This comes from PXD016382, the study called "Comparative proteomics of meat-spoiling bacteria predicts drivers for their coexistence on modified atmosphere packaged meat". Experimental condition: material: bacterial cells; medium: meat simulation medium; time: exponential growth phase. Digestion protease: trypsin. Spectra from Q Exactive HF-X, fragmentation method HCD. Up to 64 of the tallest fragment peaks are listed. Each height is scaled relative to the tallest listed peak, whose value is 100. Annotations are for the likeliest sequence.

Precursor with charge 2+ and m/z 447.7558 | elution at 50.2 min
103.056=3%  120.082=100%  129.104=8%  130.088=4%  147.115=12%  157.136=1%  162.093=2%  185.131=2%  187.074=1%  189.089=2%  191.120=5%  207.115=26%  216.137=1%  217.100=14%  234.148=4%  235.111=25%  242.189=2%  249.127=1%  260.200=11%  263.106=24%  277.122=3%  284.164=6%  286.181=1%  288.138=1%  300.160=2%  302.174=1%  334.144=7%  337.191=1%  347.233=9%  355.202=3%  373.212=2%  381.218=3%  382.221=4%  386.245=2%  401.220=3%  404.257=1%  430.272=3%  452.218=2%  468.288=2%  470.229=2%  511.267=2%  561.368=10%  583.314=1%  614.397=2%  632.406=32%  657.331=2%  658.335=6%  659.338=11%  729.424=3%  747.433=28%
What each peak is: 147.12 = y1 +K | 260.20 = y2 +L | 347.23 = y3 +S | 561.37 = y5 +LT | 632.41 = y6 +A | 747.43 = y7 +D | 263.11 = b2 +FD | 334.14 = b3 +A | 129.10 = y1-H2O | 130.09 = y1-NH3 | 242.19 = y2-H2O | 430.27 = y4-H2O | 614.40 = y6-H2O | 729.42 = y7-H2O | 235.11 = a2 | 157.14 = AL-CO internal | 185.13 = AL internal | 187.07 = DA internal | 189.09 = TS internal | 284.16 = LTS-H2O internal | 286.18 = ALT internal | 300.16 = DAL internal | 302.17 = LTS internal | 373.21 = ALTS internal | 120.08 = imm. F
Peptide candidates:
  FDALTSLK, probability 99%
Mods: none
Chemical formula: C41H67N9O13
Calculated monoisotopic mass: 893.4858 Da
Source protein: Small ribosomal subunit protein uS5 (rpsE, A0AB35FZU4)
Location: 143-150
Taxon: Leuconostoc gelidum
Measured neutral mass: 893.497 Da